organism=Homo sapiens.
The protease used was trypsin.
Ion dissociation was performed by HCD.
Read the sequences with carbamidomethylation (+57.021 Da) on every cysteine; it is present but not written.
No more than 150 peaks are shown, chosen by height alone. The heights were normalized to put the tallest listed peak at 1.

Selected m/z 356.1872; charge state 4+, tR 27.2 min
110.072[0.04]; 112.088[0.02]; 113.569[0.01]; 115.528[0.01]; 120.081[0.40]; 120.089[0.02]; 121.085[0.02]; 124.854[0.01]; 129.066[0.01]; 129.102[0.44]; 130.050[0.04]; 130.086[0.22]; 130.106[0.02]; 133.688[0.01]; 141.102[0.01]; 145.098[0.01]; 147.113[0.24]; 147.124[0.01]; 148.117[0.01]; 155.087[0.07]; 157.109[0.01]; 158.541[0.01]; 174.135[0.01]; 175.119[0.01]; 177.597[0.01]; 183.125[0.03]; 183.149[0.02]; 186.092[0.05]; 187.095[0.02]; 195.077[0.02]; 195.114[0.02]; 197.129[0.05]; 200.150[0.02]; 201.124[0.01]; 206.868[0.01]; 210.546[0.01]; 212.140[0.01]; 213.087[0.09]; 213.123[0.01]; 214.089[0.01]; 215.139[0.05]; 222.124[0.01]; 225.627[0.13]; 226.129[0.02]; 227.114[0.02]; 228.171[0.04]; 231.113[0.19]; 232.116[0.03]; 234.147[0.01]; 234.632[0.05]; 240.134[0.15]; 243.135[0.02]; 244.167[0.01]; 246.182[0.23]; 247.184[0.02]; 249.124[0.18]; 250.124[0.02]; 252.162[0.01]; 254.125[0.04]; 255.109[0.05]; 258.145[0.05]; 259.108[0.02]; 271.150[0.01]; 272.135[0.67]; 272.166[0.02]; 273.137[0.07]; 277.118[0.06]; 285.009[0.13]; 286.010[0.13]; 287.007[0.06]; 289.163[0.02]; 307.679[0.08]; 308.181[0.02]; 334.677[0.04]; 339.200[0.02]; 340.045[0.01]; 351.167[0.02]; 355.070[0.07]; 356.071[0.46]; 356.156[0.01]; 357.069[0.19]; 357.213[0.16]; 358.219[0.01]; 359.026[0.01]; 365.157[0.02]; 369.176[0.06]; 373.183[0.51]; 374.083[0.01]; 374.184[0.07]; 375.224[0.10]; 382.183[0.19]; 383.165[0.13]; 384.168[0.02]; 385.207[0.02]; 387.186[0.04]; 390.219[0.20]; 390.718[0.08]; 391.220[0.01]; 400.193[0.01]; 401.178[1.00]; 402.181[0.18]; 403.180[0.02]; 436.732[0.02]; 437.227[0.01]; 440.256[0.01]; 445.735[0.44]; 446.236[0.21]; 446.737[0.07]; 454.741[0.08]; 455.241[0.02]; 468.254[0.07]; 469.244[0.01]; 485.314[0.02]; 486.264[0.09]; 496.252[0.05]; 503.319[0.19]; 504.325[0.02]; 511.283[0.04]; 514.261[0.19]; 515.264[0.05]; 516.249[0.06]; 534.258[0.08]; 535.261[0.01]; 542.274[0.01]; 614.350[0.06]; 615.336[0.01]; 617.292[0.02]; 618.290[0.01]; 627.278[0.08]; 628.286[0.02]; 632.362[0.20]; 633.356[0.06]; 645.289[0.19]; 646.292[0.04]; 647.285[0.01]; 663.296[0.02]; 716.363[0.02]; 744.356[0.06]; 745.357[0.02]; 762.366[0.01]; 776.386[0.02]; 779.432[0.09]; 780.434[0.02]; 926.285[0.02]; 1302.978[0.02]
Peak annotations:
y1 +K	147.113
y2 +V	246.182
y3 +E	375.224
y4 +K	503.319
y4^2+	252.162
y5 +E	632.362
y6 +F	779.432
y6^2+	390.219
y7^2+ +E	454.741
y8^2+ +L	511.283
b2 +RD	272.135
b3 +E	401.178
b4 +L	514.261
y1-18	129.102
y1-17	130.086
y2-18	228.171
y3-18	357.213
y5-18	614.350
y5-17	615.336
y5-18^2+	307.679
y7-18^2+	445.735
b2-18	254.125
b2-17	255.109
b3-18	383.165
b4-18	496.252
b4-17^2+	249.124
a3	373.183
a4	486.264
EL-28 internal	215.139
EK-18 internal	240.134
EL internal	243.135
EK internal	258.145
EF-18 internal	259.108
EF internal	277.118
EKE-18 internal	369.176
EKE internal	387.186
EFEK internal	534.258
imm R-17	112.088
imm F	120.081
imm F isotope	121.085
y1-18 isotope	130.106
y1 isotope	148.117
y2 isotope	247.184
b2 isotope	273.137
y5-18^2+ isotope	308.181
y3-18 isotope	358.219
a3 isotope	374.184
b3-18 isotope	384.168
y6^2+ isotope	390.718
y6^2+ 2nd isotope	391.220
b3 isotope	402.181
b3 2nd isotope	403.180
y7-18^2+ isotope	446.236
y7-18^2+ 2nd isotope	446.737
y7^2+ isotope	455.241
y4 isotope	504.325
b4 isotope	515.264
EFEK internal isotope	535.261
y6 isotope	780.434
Suggested sequence: RDELEFEKEVK 0.99
Theoretical neutral mass: 1420.7198 Da; Stretches of unproven order: R1-D2